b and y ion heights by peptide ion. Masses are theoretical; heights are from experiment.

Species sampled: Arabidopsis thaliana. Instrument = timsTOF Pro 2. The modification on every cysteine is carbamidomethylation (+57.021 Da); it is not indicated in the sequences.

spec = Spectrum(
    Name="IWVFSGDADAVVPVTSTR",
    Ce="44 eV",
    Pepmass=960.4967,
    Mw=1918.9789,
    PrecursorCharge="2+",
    data=[(399.239, 58.4, "b3"), (464.246, 73.7, "y4"), (546.307, 100.0, "b4"), (563.315, 53.3, "y5"), (660.367, 74.5, "y6"), (690.361, 64.9, "b6"), (759.436, 70.8, "y7"), (805.388, 22.6, "b7"), (858.504, 88.3, "y8"), (876.425, 6.6, "b8"), (929.541, 62.1, "y9"), (1044.568, 43.8, "y10"), (1062.489, 55.5, "b10"), (1161.557, 31.4, "b11"), (1230.632, 22.6, "y12"), (1260.626, 48.9, "b12"), (1287.654, 48.9, "y13"), (1357.679, 35.8, "b13"), (1374.686, 56.9, "y14"), (1521.754, 48.9, "y15")]
)

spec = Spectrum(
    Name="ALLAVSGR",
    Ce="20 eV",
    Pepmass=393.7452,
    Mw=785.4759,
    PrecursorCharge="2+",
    data=[(232.140, 81.2, "y2"), (298.213, 45.8, "b3"), (418.241, 69.4, "y4"), (489.278, 100.0, "y5"), (602.362, 59.0, "y6"), (715.446, 54.2, "y7")]
)

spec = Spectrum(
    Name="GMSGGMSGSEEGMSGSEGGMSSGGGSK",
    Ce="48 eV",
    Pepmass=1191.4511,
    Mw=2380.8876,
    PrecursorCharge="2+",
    data=[(492.241, 71.6, "y6"), (665.238, 56.8, "b8"), (752.270, 100.0, "b9"), (824.357, 54.3, "y10"), (1010.355, 61.7, "b11"), (1067.377, 60.5, "b12"), (1372.547, 37.6, "y16"), (1501.589, 64.8, "y17")]
)

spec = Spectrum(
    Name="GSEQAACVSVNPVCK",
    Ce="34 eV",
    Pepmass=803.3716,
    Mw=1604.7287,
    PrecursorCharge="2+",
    data=[(473.199, 24.3, "b5"), (503.265, 60.7, "y4"), (544.236, 100.0, "b6"), (617.308, 55.7, "y5"), (704.267, 67.1, "b7"), (803.408, 97.9, "y7"), (890.367, 50.7, "b9"), (902.476, 7.9, "y8"), (1062.507, 92.1, "y9"), (1103.479, 82.1, "b11"), (1133.544, 30.7, "y10"), (1204.581, 30.0, "y11")]
)

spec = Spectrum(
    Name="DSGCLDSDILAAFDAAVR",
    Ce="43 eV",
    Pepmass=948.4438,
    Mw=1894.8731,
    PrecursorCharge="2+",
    data=[(345.224, 36.5, "y3"), (420.118, 81.7, "b4"), (531.289, 44.5, "y5"), (533.202, 81.0, "b5"), (648.229, 50.3, "b6"), (678.357, 69.3, "y6"), (749.394, 100.0, "y7"), (820.431, 16.1, "y8"), (850.288, 39.4, "b8"), (933.515, 25.5, "y9"), (963.372, 39.4, "b9"), (1046.599, 77.4, "y10"), (1076.456, 46.7, "b10"), (1147.494, 73.7, "b11"), (1161.626, 55.5, "y11"), (1248.658, 40.1, "y12"), (1363.685, 70.1, "y13"), (1365.599, 56.9, "b13"), (1476.769, 42.3, "y14")]
)

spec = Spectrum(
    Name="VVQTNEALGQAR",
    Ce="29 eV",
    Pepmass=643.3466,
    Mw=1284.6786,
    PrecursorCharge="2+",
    data=[(431.236, 94.3, "y4"), (544.320, 61.4, "y5"), (615.357, 52.3, "y6"), (744.400, 89.8, "y7"), (858.443, 63.6, "y8"), (959.490, 100.0, "y9"), (1087.549, 50.0, "y10")]
)

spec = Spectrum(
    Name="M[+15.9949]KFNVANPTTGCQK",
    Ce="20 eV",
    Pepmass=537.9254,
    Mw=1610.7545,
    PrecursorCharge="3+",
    data=[(396.189, 10.5, "y7++"), (411.202, 100.0, "b7++"), (510.253, 83.3, "b9++"), (593.271, 54.8, "y5"), (636.317, 38.6, "b5"), (694.319, 30.5, "y6"), (707.354, 42.8, "b6"), (791.372, 35.2, "y7"), (821.397, 40.9, "b7"), (905.415, 39.5, "y8")]
)